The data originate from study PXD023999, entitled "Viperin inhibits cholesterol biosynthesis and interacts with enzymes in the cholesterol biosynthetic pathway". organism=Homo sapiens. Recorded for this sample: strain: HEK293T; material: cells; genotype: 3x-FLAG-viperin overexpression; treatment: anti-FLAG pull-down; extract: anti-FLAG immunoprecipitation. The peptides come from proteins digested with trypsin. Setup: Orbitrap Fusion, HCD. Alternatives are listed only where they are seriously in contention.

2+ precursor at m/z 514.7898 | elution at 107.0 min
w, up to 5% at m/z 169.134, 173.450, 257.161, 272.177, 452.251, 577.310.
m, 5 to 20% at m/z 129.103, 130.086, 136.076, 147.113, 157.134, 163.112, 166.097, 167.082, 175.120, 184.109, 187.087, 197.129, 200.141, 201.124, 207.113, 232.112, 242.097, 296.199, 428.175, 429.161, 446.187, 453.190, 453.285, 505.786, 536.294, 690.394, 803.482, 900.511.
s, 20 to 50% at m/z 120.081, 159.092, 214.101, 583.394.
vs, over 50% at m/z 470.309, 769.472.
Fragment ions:
y1 +R 175.120
y4 +PVV 470.309
y5 +L 583.394
y6 +W 769.472
y7 +M 900.511
b3 +QMW 446.187
y2-NH3 257.161
y4-NH3 453.285
b2-H2O 242.097
b3-H2O 428.175
b3-NH3 429.161
a2 232.112
precursor-H2O++ 505.786
int. PV-CO 169.134
int. PV 197.129
int. PVV 296.199
imm(W) 159.092
Ranking:
1) QMWLPVVR (0.99)
Modifications: none
Explained intensity: 63%
Bond coverage: 5 of 7
Measured neutral mass: 1027.565 Da
Peptide ends: one end was not made by the enzyme
Order not shown by the fragments: P5-V7